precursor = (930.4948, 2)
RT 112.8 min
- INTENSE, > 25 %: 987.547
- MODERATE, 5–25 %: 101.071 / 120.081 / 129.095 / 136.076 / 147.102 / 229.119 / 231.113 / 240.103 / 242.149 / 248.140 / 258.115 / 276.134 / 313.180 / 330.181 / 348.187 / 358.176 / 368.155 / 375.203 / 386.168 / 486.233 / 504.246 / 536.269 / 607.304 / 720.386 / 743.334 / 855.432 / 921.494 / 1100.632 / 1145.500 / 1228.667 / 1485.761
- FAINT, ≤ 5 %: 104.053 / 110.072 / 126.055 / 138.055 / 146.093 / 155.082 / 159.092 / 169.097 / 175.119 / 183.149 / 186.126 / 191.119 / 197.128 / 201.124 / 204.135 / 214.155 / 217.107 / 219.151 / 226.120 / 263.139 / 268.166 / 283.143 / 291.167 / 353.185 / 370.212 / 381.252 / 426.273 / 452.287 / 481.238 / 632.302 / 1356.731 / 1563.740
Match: QFVEQQLPGLLASTGSGK
Confidence: secure, 99%
Modifications: none; Calculated monoisotopic mass: 1858.9789 Da; Share of listed intensity explained: 70%; Bond coverage: 12 of 17; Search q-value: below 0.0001; Protein's organism: Gallus gallus; Residues whose order the peaks leave open: Q1-F2, P8-L10, S13-T14, G17-K18
Labelled peaks:
- 101.071: a1
- 120.081: imm. F
- 155.082: int PG
- 186.126: y2-H2O
- 201.124: int VE-CO
- 204.135: y2
- 214.155: int QL-CO
- 229.119: int VE
- 242.149: int QL
- 248.140: a2
- 268.166: int LPG
- 276.134: b2
- 291.167: y3
- 330.181: y4-H2O
- 348.187: y4
- 358.176: b3-NH3
- 368.155: int EQQ-H2O
- 370.212: int QQL
- 375.203: b3
- 381.252: int LPGL
- 386.168: int EQQ
- 452.287: int PGLLA
- 486.233: b4-H2O
- 504.246: b4
- 536.269: y6
- 607.304: y7
- 632.302: b5
- 720.386: y8
- 743.334: b6-NH3
- 855.432: b7-H2O
- 921.494: precursor-H2O++
- 987.547: y11
- 1100.632: y12

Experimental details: Sample from Gallus gallus. Protease for the digest: trypsin. Source instrument: Q Exactive.